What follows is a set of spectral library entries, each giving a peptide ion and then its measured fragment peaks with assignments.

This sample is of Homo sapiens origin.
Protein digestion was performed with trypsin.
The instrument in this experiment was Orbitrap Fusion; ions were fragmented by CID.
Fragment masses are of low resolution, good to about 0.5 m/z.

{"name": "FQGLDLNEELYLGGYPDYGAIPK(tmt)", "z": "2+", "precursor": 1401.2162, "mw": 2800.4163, "data": [[472.99, 448, "y2"], [473.92, 189, "y2 isotope"], [586.02, 68, "y3"], [714.07, 113, "y5"], [877.06, 153], [878.09, 103], [1089.16, 1000, "y8"], [1090.23, 797, "y8 isotope"], [1091.22, 227], [1159.19, 106, "b10"], [1160.13, 96, "b10 isotope"], [1205.69, 76], [1206.22, 197], [1206.71, 80], [1207.19, 133], [1252.19, 123], [1253.25, 122], [1286.30, 125], [1287.29, 169], [1288.20, 70], [1293.61, 81], [1305.20, 60, "b11-NH3"], [1306.22, 130], [1309.37, 242, "y10"], [1310.28, 197, "y10 isotope"], [1311.43, 67], [1322.28, 95, "b11"], [1323.24, 145], [1347.07, 71], [1348.12, 93], [1354.56, 66], [1366.41, 585, "y11"], [1367.36, 733], [1368.31, 325], [1381.04, 82], [1383.32, 74], [1384.25, 72], [1418.38, 66, "b12-NH3"], [1436.32, 138], [1437.39, 76], [1479.47, 359, "y12"], [1480.44, 359, "y12 isotope"], [1481.45, 188], [1493.31, 80], [1533.18, 84], [1550.43, 76], [1630.92, 69], [1642.57, 150, "y13"], [1643.56, 238], [1644.45, 75], [1677.39, 65], [1694.31, 62], [1695.49, 102, "b15-NH3"], [1696.48, 153], [1697.40, 60], [1712.44, 272, "b15"], [1713.48, 294, "b15 isotope"], [1714.53, 197], [1755.65, 75, "y14"], [1756.57, 98, "y14 isotope"], [1772.08, 62], [1885.68, 81], [1886.61, 61], [1926.68, 64]]}
Est. probability: 99%

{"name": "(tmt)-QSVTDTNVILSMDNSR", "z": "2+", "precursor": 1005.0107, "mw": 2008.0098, "data": [[375.87, 94, "y3"], [501.89, 147], [518.81, 98], [520.72, 88], [543.89, 70, "b3"], [586.94, 87], [589.84, 100], [614.95, 292], [631.90, 68], [708.93, 125, "y6"], [714.97, 128], [741.96, 84, "b5-H2O"], [742.98, 1000, "b5-NH3"], [743.88, 70, "b5-NH3 isotope"], [745.85, 149], [759.96, 540, "b5"], [760.94, 146, "b5 isotope"], [818.55, 75], [821.88, 153], [834.00, 87], [858.78, 131], [863.52, 169], [863.98, 82], [864.48, 76], [907.00, 84], [916.00, 104], [934.99, 172, "y8"], [936.03, 64, "y8 isotope"], [971.90, 78], [975.05, 137, "b7"], [982.52, 76], [983.08, 75], [983.60, 78], [986.43, 89], [987.05, 197], [987.75, 72], [988.17, 91], [995.55, 140, "precursor-H2O++"], [996.04, 212], [996.55, 78], [1074.14, 225, "b8"], [1102.14, 97], [1187.28, 147, "b9"], [1188.19, 74, "b9 isotope"], [1249.29, 630, "y11"], [1250.26, 300, "y11 isotope"], [1251.21, 64], [1263.22, 168], [1264.18, 73], [1300.37, 186, "b10"], [1301.39, 90, "b10 isotope"], [1419.29, 232], [1420.30, 182], [1465.38, 203, "y13"], [1466.38, 86, "y13 isotope"], [1490.35, 91], [1633.49, 245, "b13"], [1634.61, 79, "b13 isotope"], [1651.46, 168, "y15"], [1652.43, 121, "y15 isotope"], [1851.54, 82], [1852.54, 103], [1853.54, 96], [1854.60, 75]]}
Est. probability: 98%